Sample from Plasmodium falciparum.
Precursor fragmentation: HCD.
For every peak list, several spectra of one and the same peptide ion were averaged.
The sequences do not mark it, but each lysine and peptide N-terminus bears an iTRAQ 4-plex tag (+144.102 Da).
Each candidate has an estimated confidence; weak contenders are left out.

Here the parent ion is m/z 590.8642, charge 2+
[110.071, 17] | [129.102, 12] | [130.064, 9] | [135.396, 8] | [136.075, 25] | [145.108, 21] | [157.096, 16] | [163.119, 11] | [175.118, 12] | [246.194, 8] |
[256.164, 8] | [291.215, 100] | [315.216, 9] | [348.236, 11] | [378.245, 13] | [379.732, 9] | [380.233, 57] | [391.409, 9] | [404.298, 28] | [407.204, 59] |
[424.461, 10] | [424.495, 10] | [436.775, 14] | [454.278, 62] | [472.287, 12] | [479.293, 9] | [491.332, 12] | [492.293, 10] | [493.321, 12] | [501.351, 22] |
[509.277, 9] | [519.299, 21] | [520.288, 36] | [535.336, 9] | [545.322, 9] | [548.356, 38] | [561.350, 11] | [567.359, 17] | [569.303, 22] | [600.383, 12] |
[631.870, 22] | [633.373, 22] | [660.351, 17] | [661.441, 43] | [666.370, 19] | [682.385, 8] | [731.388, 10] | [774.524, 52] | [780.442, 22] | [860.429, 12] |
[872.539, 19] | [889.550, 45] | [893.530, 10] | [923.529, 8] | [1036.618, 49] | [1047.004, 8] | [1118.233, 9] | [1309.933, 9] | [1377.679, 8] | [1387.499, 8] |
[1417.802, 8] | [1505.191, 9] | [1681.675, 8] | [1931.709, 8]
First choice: FDIIFLLR - very strong, 99%
Modifications: only the fixed ones | Elemental formula: C56[13C]3H93N12[15N]O12 | Explained intensity: 30% | Order not shown by the fragments: none
What each peak is:
[110.071, 17] unknown | [129.102, 12] unknown | [130.064, 9] unknown | [135.396, 8] unknown | [136.075, 25] unknown | [145.108, 21] whole tag | [157.096, 16] unknown | [163.119, 11] unknown | [175.118, 12] y1 | [246.194, 8] unknown |
[256.164, 8] unknown | [291.215, 100] unknown | [315.216, 9] unknown | [348.236, 11] unknown | [378.245, 13] unknown | [379.732, 9] unknown | [380.233, 57] unknown | [391.409, 9] unknown | [404.298, 28] unknown | [407.204, 59] b2 |
[424.461, 10] unknown | [424.495, 10] unknown | [436.775, 14] unknown | [454.278, 62] unknown | [472.287, 12] unknown | [479.293, 9] unknown | [491.332, 12] unknown | [492.293, 10] a3 | [493.321, 12] unknown | [501.351, 22] unknown |
[509.277, 9] unknown | [519.299, 21] unknown | [520.288, 36] b3 | [535.336, 9] unknown | [545.322, 9] unknown | [548.356, 38] y4 | [561.350, 11] unknown | [567.359, 17] unknown | [569.303, 22] unknown | [600.383, 12] unknown |
[631.870, 22] unknown | [633.373, 22] b4 | [660.351, 17] unknown | [661.441, 43] y5 | [666.370, 19] unknown | [682.385, 8] unknown | [731.388, 10] unknown | [774.524, 52] y6 | [780.442, 22] b5 | [860.429, 12] unknown |
[872.539, 19] unknown | [889.550, 45] y7 | [893.530, 10] b6 | [923.529, 8] unknown | [1036.618, 49] unknown | [1047.004, 8] unknown | [1118.233, 9] unknown | [1309.933, 9] unknown | [1377.679, 8] unknown | [1387.499, 8] unknown |
[1417.802, 8] unknown | [1505.191, 9] unknown | [1681.675, 8] unknown | [1931.709, 8] unknown